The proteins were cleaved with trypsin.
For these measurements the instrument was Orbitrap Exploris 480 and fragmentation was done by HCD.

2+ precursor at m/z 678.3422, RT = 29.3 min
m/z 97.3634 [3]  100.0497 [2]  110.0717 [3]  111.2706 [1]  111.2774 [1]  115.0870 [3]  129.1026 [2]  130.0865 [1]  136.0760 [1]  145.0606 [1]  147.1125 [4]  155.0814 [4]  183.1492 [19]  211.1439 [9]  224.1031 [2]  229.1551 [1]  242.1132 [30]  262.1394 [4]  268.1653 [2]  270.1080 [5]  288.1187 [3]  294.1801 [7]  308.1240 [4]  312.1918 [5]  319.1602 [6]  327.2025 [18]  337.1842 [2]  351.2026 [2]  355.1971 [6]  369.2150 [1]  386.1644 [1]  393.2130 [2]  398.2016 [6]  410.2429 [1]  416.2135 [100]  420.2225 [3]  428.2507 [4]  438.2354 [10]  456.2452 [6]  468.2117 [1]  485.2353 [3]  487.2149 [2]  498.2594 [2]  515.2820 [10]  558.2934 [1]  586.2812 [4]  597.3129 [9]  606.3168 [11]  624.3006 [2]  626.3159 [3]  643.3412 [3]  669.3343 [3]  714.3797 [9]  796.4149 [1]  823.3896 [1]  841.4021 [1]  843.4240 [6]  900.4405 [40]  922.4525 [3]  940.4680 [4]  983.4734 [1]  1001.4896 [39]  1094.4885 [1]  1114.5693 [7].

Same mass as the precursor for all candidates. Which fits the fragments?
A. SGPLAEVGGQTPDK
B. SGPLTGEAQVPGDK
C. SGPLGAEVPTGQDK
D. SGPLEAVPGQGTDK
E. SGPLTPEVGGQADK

B, that is, SGPLTGEAQVPGDK.

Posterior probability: 99%
Peak labels:
- y1, 147.1125
- y2, 262.1394
- y3, 319.1602
- y4, 416.2135
- y5, 515.2820
- y6, 643.3412
- y7, 714.3797
- y8, 843.4240
- y9, 900.4405
- y10, 1001.4896
- y11, 1114.5693
- y12 2+, 606.3168
- b2, 145.0606
- b3, 242.1132
- b4, 355.1971
- b5, 456.2452
- b9, 841.4021
- b10, 940.4680
- y1-H2O, 129.1026
- y1-NH3, 130.0865
- y4-H2O, 398.2016
- y5-NH3, 498.2594
- y6-NH3, 626.3159
- y10-H2O, 983.4734
- y12-H2O 2+, 597.3129
- b3-H2O, 224.1031
- b4-H2O, 337.1842
- b5-H2O, 438.2354
- b7-H2O, 624.3006
- b9-H2O, 823.3896
- a4, 327.2025
- a5, 428.2507
- p-H2O 2+, 669.3343
- int. GP, 155.0814
- int. PL-CO, 183.1492
- int. PL, 211.1439
- int. GPL, 268.1653
- int. PGD, 270.1080
- int. TGE, 288.1187
- int. PLT-H2O, 294.1801
- int. PLT, 312.1918
- int. GPLT, 369.2150
- int. GEAQ, 386.1644